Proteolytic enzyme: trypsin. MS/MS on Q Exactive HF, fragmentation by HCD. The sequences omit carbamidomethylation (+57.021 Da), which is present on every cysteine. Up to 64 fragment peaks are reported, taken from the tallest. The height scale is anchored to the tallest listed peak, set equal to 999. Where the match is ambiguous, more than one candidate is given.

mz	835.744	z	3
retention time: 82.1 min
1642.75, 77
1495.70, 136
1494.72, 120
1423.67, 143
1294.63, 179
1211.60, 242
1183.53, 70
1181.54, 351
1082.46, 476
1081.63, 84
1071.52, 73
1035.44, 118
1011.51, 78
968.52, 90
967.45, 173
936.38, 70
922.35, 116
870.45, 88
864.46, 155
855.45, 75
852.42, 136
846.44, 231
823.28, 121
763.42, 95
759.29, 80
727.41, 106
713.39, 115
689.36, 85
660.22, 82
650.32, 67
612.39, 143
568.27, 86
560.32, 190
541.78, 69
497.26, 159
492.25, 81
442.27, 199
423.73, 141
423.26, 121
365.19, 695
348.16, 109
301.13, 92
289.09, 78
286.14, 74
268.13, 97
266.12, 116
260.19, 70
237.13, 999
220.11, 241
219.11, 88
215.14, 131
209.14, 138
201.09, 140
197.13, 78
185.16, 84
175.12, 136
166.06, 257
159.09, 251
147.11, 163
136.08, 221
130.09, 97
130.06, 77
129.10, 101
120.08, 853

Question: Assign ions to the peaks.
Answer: y(1) +K = 147.11; y(2) +I = 260.19; y(3) +Y = 423.26; y(4) +H = 560.32; y(5) +E = 689.36; y(6) +Y = 852.42; y(7) +D = 967.45; y(8) +D = 1082.46; y(9) +V = 1181.54; y(10) +L = 1294.63; y(11) +E = 1423.67; y(12) +A = 1494.72; b(2) +VH = 237.13; b(3) +Q = 365.19; b(6) +PST = 650.32; b(7) +L = 763.42; b(8) +T = 864.46; b(9) +F = 1011.51; b(10)++ +A = 541.78; b(11) +E = 1211.60; y(1)-H2O = 129.10; y(1)-NH3 = 130.09; b(8)-H2O = 846.44; b(8)-H2O++ = 423.73; b(9)-H2O++ = 497.26; a(2) = 209.14; int. TL-H2O = 197.13; int. AE = 201.09; int. TL = 215.14; int. FA = 219.11; int. HQ = 266.12; int. PST-H2O = 268.13; int. PST = 286.14; int. HY = 301.13; imm. F = 120.08; imm. Y = 136.08

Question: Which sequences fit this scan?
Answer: VHQPSTLTFAELVDDYEHYIK (0.99)

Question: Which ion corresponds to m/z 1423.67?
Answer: m/z: 1423.67 | Ion: y(11) | Description: the last 11 residues (ELVDDYEHYIK), charge 1+

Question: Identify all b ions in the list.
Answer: b2, b3, b6, b7, b8, b9, b10 and b11.

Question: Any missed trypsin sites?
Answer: None were missed.